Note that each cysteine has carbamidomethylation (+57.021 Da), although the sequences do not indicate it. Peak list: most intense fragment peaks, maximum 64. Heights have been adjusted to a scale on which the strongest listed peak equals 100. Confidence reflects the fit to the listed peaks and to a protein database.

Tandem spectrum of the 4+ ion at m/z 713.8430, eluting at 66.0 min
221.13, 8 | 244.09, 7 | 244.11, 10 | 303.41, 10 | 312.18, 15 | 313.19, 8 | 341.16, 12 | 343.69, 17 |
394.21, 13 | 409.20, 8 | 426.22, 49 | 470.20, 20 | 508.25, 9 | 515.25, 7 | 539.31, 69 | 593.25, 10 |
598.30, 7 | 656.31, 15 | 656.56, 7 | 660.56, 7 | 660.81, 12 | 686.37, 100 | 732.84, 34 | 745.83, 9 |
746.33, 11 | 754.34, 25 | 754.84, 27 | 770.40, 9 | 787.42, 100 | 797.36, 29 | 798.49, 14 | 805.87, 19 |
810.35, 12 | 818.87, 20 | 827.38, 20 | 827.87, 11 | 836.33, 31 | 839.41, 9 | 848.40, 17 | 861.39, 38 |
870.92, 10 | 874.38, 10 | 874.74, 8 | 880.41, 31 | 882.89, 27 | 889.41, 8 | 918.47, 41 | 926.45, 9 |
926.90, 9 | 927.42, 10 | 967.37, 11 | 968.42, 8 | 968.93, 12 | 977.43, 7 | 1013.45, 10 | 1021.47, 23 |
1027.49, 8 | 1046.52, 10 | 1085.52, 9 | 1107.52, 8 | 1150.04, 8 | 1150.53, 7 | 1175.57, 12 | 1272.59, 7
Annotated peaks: none made
ID: unassigned
Precursor neutral mass: 2851.343 Da

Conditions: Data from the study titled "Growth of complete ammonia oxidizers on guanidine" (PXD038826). Material from Candidatus Nitrospira inopinata was analysed. The protease used was trypsin. MS instrument: Q Exactive HF | fragmentation: HCD.